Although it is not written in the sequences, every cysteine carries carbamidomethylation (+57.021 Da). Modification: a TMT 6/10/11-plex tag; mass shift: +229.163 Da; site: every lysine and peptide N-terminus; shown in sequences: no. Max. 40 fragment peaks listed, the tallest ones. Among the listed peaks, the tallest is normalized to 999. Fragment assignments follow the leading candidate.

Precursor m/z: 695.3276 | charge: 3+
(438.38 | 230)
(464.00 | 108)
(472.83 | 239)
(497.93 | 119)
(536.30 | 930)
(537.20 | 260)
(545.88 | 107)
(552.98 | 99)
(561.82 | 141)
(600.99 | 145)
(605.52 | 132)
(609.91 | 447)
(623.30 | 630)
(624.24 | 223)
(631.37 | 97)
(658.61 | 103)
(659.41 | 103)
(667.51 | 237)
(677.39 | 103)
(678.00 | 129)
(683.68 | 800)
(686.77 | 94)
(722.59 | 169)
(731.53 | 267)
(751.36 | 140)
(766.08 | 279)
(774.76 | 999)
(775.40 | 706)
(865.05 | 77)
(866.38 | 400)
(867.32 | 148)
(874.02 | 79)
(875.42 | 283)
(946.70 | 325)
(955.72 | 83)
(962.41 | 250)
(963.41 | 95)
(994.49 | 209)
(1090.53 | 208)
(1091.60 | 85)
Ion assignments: 536.30 y4+, 623.30 y5+ +S, 751.36 y6+ +Q, 866.38 y7+ +D, 994.49 y8+ +Q, 497.93 y8++, 561.82 y9++ +Q, 605.52 y10++ +S, 875.42 b6+, 962.41 b7+ +S, 1090.53 b8+ +Q, 545.88 b8++, 609.91 b9++ +Q, 667.51 b10++ +D, 731.53 b11++ +Q, 774.76 b12++ +S, 874.02 b14++ +PT, 955.72 b15++ +Y, 600.99 b9-H2O++, 766.08 b12-H2O++, 865.05 b14-H2O++, 946.70 b15-H2O++, 631.37 a4+, 537.20 y4+ M+1, 624.24 y5+ M+1, 867.32 y7+ M+1, 963.41 b7+ M+1, 1091.60 b8+ M+1
Suggested sequence: AQETDTSQQDQSPTYR
Posterior probability: 0.99
Could also be: none
Modifications: only the fixed ones; Theoretical neutral mass: 2082.9657 Da; Intensity explained: 72%; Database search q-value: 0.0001; Order taken from the database: A1-T6, P13-T14

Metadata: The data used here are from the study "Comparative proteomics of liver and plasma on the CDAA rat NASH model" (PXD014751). The specimen is from Rattus norvegicus. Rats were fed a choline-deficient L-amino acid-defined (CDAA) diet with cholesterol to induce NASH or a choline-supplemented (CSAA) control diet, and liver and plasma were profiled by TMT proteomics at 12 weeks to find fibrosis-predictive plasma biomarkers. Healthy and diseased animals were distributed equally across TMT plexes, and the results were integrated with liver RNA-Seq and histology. The sample: strain: Han Wistar (RjHan:WI); time: 12 weeks on diet; diet: CDAA and CSAA animals mixed in one TMT plex. The protease used was trypsin. Mass spectrometer Orbitrap Fusion Lumos, fragmentation CID. Expect fragment mass errors of up to 0.5 m/z.